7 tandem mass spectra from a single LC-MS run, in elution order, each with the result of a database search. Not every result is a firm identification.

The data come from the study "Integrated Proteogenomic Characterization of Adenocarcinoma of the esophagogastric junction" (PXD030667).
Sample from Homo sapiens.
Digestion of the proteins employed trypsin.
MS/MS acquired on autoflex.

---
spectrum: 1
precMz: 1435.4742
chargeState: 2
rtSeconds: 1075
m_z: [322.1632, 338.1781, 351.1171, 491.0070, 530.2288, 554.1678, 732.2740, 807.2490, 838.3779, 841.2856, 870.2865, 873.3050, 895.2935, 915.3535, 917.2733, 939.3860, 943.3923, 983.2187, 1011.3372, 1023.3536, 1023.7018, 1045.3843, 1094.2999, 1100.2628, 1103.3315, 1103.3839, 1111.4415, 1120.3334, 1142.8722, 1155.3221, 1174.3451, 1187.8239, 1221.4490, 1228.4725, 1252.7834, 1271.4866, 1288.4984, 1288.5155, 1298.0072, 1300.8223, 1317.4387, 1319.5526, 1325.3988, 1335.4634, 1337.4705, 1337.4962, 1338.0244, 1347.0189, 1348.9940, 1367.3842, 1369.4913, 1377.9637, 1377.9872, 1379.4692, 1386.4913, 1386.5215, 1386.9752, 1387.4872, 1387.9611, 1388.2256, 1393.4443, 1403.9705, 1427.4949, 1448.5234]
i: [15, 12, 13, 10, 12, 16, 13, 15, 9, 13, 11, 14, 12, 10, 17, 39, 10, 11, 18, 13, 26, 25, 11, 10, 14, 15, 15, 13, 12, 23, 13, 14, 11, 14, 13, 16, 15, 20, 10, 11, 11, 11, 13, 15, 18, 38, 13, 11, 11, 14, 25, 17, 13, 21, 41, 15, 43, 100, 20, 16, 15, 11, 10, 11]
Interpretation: RNS(+79.97)DRS(+79.97)EDGYHS(+79.97)DGDYGEHDYR
Assignment confidence: tentative
Not ruled out: RNS(+79.97)DRS(+79.97)EDGY(+79.97)HSDGDYGEHDYR - speculative
Same sequence; the site is what is uncertain.
Fragment ions for the first candidate:
m/z 939.3860: y7
m/z 1393.4443: y11
m/z 1111.4415: y9
m/z 1120.3334: b8
m/z 338.1781: y2

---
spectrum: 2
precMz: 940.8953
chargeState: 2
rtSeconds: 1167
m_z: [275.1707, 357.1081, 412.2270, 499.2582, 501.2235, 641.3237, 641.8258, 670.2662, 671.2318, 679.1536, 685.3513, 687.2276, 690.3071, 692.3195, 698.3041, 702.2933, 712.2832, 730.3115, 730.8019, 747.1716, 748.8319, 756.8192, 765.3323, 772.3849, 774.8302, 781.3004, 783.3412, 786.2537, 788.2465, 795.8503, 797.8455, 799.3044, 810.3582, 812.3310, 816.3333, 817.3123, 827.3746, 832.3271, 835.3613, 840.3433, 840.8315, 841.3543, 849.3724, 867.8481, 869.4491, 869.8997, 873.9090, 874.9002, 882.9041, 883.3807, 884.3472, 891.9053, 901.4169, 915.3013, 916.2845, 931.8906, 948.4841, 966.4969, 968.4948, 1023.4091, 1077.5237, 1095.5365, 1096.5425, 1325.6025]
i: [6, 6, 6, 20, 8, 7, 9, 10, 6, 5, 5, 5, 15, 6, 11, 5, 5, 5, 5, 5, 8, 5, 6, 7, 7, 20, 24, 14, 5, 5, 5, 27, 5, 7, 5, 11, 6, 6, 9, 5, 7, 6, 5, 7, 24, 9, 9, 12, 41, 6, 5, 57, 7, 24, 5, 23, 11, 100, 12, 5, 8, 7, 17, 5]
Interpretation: LSSTS(+79.97)DDEPPSSVSHGAK
Assignment confidence: tentative
Not ruled out: LSS(+79.97)TSDDEPPSSVSHGAK - speculative; LSST(+79.97)SDDEPPSSVSHGAK - speculative; LS(+79.97)STSDDEPPSSVSHGAK - speculative
Same sequence; the site is what is uncertain.
Fragment ions for the first candidate:
m/z 966.4969: y10
m/z 891.9053: p-98(2+)
m/z 869.4491: y9
m/z 783.3412: b16-98(2+)
m/z 915.3013: b8
m/z 931.8906: p-18(2+)
m/z 499.2582: y5
m/z 786.2537: b7
m/z 948.4841: y10-18
m/z 817.3123: b8-98
m/z 835.3613: y17-98(2+)
m/z 1077.5237: y11-18
m/z 867.8481: b17(2+)
m/z 772.3849: y8
m/z 840.8315: y16(2+)
m/z 1095.5365: y11
m/z 671.2318: b6
m/z 275.1707: y3
m/z 832.3271: b16(2+)
m/z 412.2270: y4
m/z 884.3472: y17(2+)
m/z 1325.6025: y13
m/z 685.3513: y7

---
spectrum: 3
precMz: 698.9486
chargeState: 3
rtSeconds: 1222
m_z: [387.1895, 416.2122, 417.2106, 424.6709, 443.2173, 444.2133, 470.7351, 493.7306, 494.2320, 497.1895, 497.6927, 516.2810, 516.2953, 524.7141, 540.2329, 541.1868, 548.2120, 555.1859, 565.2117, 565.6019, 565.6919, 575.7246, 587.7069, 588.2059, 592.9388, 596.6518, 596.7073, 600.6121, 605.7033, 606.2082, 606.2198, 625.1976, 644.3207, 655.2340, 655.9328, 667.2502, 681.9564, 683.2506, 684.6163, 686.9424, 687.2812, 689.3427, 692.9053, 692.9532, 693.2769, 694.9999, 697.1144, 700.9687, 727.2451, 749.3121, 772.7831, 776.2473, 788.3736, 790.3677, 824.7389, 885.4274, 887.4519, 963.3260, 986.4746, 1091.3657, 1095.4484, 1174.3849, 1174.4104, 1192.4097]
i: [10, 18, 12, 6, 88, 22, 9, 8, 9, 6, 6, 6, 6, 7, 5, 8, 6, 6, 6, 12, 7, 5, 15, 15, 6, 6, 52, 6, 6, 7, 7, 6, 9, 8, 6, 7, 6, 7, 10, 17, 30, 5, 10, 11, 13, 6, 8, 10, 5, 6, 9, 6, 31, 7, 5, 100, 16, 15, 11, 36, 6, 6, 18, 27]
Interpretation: EPEERS(+79.97)GDETPGSEVPGDK
Assignment confidence: good
Not ruled out: none found
Fragment ions:
m/z 885.4274: y9
m/z 443.2173: y9(2+)
m/z 596.7073: b10-18(2+)
m/z 1091.3657: b9-18
m/z 788.3736: y8
m/z 1192.4097: b10-18
m/z 416.2122: y4
m/z 693.2769: p-17(3+)
m/z 692.9532: p-18(3+)
m/z 986.4746: y10
m/z 644.3207: y6
m/z 555.1859: b9(2+)

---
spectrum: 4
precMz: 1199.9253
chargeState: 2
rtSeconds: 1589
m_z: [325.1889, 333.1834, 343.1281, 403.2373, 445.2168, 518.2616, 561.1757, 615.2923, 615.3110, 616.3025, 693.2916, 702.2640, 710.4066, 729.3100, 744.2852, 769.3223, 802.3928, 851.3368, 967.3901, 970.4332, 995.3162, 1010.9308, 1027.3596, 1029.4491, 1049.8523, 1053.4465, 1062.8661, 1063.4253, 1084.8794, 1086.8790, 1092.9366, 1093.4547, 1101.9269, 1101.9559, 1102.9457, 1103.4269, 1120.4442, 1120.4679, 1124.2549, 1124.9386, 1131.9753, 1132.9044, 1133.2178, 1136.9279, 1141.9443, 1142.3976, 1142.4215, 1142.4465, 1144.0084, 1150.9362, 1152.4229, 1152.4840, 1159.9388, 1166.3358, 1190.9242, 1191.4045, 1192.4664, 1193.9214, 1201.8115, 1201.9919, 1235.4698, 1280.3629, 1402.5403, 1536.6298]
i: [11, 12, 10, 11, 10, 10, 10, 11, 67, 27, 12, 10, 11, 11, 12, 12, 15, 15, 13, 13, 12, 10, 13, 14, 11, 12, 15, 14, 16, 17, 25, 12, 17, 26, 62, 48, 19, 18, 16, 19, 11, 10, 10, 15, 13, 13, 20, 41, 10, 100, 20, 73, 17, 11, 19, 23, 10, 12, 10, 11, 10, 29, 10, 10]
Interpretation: TEARSS(+79.97)DEENGPPS(+79.97)S(+79.97)PDLDR
Assignment confidence: speculative
Not ruled out: TEARS(+79.97)SDEENGPPS(+79.97)S(+79.97)PDLDR - speculative; TEARS(+79.97)S(+79.97)DEENGPPSS(+79.97)PDLDR - speculative; T(+79.97)EARSSDEENGPPS(+79.97)S(+79.97)PDLDR - speculative
Same sequence; the site is what is uncertain.
Fragment ions for the first candidate:
m/z 1150.9362: p-98(2+)
m/z 615.3110: y5
m/z 1191.4045: p-17(2+)
m/z 1190.9242: p-18(2+)
m/z 1084.8794: y18(2+)
m/z 851.3368: y7-98
m/z 729.3100: b7-98
m/z 403.2373: y3
m/z 518.2616: y4

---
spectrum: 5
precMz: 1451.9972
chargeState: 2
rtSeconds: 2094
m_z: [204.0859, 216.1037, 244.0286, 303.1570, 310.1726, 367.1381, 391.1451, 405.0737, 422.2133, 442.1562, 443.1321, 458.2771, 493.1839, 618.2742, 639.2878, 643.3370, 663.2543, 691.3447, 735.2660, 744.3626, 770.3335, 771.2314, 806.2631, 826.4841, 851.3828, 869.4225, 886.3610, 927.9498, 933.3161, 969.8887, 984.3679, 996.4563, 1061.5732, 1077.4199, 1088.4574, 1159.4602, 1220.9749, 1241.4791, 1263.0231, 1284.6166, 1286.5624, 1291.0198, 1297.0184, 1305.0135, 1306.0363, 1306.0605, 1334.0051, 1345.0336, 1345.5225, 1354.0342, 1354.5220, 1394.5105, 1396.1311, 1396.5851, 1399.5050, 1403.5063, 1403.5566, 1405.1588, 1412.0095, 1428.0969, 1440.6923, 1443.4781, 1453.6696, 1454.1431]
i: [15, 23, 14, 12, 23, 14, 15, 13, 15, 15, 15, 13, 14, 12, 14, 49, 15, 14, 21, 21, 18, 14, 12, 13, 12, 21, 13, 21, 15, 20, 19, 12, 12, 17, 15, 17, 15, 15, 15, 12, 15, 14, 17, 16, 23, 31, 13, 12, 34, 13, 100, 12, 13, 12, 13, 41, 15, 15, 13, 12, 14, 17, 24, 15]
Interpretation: GLMAGGRPEGQYS(+79.97)EDEDT(+79.97)DT(+79.97)DEYK
Assignment confidence: speculative
Not ruled out: GLMAGGRPEGQY(+79.97)SEDEDT(+79.97)DT(+79.97)DEYK - speculative; GLMAGGRPEGQYS(+79.97)EDEDT(+79.97)DTDEY(+79.97)K - speculative
Same sequence; the site is what is uncertain.
Fragment ions for the first candidate:
m/z 643.3370: b7
m/z 310.1726: y2
m/z 735.2660: y5
m/z 869.4225: b9
m/z 1443.4781: p-17(2+)
m/z 933.3161: y7-98

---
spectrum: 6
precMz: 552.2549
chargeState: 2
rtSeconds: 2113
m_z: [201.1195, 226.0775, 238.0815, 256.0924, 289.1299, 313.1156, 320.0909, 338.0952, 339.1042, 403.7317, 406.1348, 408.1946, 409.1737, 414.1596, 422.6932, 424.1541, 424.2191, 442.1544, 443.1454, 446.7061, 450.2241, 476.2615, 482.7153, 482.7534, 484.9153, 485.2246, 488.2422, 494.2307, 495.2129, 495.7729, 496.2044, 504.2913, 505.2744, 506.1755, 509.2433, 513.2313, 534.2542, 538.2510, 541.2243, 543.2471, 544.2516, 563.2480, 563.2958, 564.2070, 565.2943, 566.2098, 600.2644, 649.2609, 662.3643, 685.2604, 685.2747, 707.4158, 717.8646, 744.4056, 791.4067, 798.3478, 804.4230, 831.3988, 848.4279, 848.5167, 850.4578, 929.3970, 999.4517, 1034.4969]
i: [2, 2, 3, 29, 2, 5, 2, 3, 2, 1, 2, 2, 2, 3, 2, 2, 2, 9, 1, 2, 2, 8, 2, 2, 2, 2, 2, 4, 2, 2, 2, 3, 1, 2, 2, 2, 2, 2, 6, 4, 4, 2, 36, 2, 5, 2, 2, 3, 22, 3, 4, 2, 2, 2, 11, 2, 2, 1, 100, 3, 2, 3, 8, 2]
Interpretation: S(-18.01)GEGEVSGLMR
Assignment confidence: good
Not ruled out: SGE(-18.01)GEVSGLMR - speculative
Same sequence; the site is what is uncertain.
Fragment ions for the first candidate:
m/z 848.4279: y8
m/z 563.2958: y5
m/z 256.0924: b3
m/z 662.3643: y6
m/z 791.4067: y7
m/z 442.1544: b5
m/z 476.2615: y4
m/z 541.2243: b6
m/z 313.1156: b4
m/z 543.2471: p-18(2+)
m/z 685.2747: b8
m/z 238.0815: b3-18
m/z 929.3970: b10
m/z 414.1596: a5
m/z 798.3478: b9
m/z 509.2433: y10-17(2+)
m/z 289.1299: y2-17
m/z 513.2313: a6
m/z 424.1541: b5-18
m/z 1034.4969: y10
m/z 831.3988: y8-17

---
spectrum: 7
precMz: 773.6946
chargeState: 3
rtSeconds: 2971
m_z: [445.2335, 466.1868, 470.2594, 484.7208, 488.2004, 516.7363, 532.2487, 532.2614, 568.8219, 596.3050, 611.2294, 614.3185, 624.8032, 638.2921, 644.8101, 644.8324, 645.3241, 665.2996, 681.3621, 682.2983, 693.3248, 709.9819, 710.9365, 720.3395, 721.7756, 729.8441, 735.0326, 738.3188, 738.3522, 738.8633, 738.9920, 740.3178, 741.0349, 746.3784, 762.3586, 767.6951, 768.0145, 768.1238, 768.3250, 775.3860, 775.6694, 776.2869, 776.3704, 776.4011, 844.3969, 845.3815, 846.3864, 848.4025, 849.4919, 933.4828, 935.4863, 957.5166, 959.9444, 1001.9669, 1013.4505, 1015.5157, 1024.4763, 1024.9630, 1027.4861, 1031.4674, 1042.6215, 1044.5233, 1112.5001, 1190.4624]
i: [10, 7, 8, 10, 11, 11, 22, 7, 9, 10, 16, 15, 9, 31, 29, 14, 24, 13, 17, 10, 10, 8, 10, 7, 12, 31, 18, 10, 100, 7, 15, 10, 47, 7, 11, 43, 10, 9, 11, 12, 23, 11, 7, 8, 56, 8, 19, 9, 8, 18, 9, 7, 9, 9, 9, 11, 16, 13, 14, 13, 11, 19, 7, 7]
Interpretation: ELTNRHS(+79.97)LPFSLPSQMEPR
Assignment confidence: tentative
Not ruled out: ELT(+79.97)NRHSLPFSLPSQMEPR - speculative
Same sequence; the site is what is uncertain.
Fragment ions for the first candidate:
m/z 738.3522: b12(2+)
m/z 844.3969: y7
m/z 741.0349: p-98(3+)
m/z 767.6951: p-18(3+)
m/z 729.8441: b12-17(2+)
m/z 638.2921: b10(2+)
m/z 532.2487: y4
m/z 1044.5233: y9
m/z 933.4828: b8-98
m/z 1024.4763: b17(2+)
m/z 614.3185: b5
m/z 644.8324: y11(2+)
m/z 1027.4861: y9-17
m/z 1031.4674: b8
m/z 596.3050: y10(2+)
m/z 768.0145: p-17(3+)
m/z 1013.4505: b8-18
m/z 959.9444: b16(2+)